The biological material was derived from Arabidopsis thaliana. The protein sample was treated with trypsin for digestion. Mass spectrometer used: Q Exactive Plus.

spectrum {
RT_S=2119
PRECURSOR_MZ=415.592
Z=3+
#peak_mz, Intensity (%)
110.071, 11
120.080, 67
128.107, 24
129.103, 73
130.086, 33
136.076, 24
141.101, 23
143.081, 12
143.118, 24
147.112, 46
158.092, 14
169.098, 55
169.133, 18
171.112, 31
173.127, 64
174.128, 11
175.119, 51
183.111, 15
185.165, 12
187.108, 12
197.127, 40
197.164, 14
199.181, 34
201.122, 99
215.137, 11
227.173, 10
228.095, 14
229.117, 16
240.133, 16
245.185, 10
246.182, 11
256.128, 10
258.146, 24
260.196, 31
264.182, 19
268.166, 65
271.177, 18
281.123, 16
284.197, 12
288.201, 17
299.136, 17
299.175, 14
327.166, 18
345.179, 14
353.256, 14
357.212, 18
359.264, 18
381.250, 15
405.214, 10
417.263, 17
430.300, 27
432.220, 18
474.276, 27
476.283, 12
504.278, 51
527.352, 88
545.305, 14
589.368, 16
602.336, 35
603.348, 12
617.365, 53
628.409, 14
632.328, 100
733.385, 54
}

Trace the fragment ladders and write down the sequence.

The 3+ precursor ion, m/z 415.592, has neutral mass 1243.754 Da.

Here is the y series, read from the C-terminus and starting from water plus a proton (19.018):
y1 147.112: +128.094 = K
y2 260.196: +113.084 = L/I
y3 359.264: +99.068 = V
y4 430.300: +71.036 = A
y5 527.352: +97.052 = P
y6 628.409: +101.057 = T
Going from the last y ion to the whole peptide (MH+): 616.35 = residues not identified by this step

Starting from a proton (1.007), the b series reads from the N-terminus:
b2 258.146: +257.139 = tentatively E + K, or R + T, order unknown
b3 357.212: +99.066 = V
b4 504.278: +147.066 = F
b5 617.365: +113.087 = L/I

Together the steps give [257.139]VFLTPAVLK, with each open stretch written as its mass. Any L could be I.

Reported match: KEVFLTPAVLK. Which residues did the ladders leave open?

The gap of 257.139 is KE, calculated 257.138.
Its calculated mass is 1243.754 Da, and the precursor gives 1243.754.

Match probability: 99%
Ion assignments: immonium F 120.080; y1-H2O+ 129.103; y1-NH3+ 130.086; y1+ 147.112; b2-H2O+ 240.133; b2+ 258.146; y2+ 260.196; y5++ 264.182; internal PAV 268.166; internal AVL 284.197; b3+ 357.212; y3+ 359.264; internal PAVL 381.250; y4+ 430.300; a4+ 476.283; b4+ 504.278; y5+ 527.352; a5+ 589.368; b5+ 617.365; y6+ 628.409